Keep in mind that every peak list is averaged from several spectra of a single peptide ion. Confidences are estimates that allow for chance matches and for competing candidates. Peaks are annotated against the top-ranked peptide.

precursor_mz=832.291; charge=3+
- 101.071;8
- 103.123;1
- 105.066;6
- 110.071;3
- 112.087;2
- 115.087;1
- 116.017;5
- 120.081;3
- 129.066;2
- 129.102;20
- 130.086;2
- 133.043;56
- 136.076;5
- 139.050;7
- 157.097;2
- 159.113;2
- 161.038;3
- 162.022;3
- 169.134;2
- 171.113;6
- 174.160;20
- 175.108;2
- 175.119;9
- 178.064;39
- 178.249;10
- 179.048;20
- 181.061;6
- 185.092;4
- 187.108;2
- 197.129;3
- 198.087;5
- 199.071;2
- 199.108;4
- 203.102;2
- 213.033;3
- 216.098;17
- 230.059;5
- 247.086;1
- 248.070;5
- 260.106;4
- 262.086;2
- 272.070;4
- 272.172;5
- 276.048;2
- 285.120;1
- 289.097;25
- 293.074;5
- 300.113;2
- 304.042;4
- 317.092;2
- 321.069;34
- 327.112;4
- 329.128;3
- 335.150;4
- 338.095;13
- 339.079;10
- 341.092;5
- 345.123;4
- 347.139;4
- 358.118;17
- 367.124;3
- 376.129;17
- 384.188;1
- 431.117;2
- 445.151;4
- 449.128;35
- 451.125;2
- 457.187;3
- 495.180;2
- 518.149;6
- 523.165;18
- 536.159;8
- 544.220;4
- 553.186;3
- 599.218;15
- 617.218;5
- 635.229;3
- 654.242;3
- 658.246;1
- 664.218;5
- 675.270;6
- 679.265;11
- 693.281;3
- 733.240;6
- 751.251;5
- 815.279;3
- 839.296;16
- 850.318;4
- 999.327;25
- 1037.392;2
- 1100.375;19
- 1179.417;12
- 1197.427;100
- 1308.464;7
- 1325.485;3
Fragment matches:
179.048  y1
339.079  y2
523.165  y4
679.265  y5
839.296  y6
999.327  y7
1100.375  y8
1197.427  y9
599.218  y9(2+)
1325.485  y10
216.098  b2
376.129  b3
536.159  b4
664.218  b5
751.251  b6
850.318  b7
161.038  y1-H2O
321.069  y2-H2O
1179.417  y9-H2O
1308.464  y10-NH3
654.242  y10-H2O(2+)
198.087  b2-H2O
199.071  b2-NH3
358.118  b3-H2O
518.149  b4-H2O
733.240  b6-H2O
157.097  PS-CO internal
159.113  SV-CO internal
171.113  PT-CO internal
185.092  PS internal
187.108  SV internal
199.108  PT internal
230.059  SC(cam)-H2O internal
248.070  SC(cam) internal
260.106  VC(cam) internal
262.086  TC(cam) internal
289.097  QC(cam) internal
327.112  PSC(cam)-H2O internal
329.128  SVC(cam)-H2O internal
345.123  PSC(cam) internal
347.139  SVC(cam) internal
449.128  QC(cam)C(cam) internal
675.270  PTC(cam)C(cam)R internal
101.071  immonium Q
112.087  immonium R-NH3
133.043  immonium C(cam)
Top candidate: SQC(cam)C(cam)QSVC(cam)C(cam)QPTC(cam)C(cam)RPSC(cam)C(cam)
ID confidence: high
Modified residues: carbamidomethylation on C3, carbamidomethylation on C4, carbamidomethylation on C8, carbamidomethylation on C9, carbamidomethylation on C13, carbamidomethylation on C14, carbamidomethylation on C18 and carbamidomethylation on C19
Chemical formula: C89H147N33O35S8
Share of listed intensity explained: 70%
Bonds covered: 15 of 18
Protein match: Keratin-associated protein 4-6 (KRTAP4-6, Q9BYQ5)
Species: Homo sapiens
Order taken from the database: S1-Q2, P16-S17

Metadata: The analysed material came from Homo sapiens. Dissociation method: HCD.